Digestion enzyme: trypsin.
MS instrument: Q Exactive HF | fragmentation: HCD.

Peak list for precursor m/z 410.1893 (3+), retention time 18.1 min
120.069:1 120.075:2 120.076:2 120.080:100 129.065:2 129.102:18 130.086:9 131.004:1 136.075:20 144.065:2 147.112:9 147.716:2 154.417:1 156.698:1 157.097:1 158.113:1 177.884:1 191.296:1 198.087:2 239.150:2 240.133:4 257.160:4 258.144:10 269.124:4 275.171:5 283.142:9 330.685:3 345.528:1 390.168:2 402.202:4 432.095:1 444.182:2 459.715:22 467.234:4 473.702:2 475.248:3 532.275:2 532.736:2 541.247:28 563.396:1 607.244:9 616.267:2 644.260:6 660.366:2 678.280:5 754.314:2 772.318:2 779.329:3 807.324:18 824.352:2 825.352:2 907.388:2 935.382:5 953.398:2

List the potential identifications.
FYDRGDAEQK [0.99]

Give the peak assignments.
147.112: y(1)
275.171: y(2)
475.248: y(4)
402.202: y(7)^2+
459.715: y(8)^2+
541.247: y(9)^2+
754.314: b(6)
825.352: b(7)
129.102: y(1)-H2O
130.086: y(1)-NH3
257.160: y(2)-H2O
258.144: y(2)-NH3
283.142: a(2)
444.182: internal-DRGD
120.080: imm. F
136.075: imm. Y

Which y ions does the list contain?
y1, y2, y4, y7, y8 and y9.

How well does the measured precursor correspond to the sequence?
m/z calculated: 410.1913. Resulting error: -4.8 ppm.

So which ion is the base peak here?
That peak, m/z 120.080, is imm. F: the immonium ion of phenylalanine.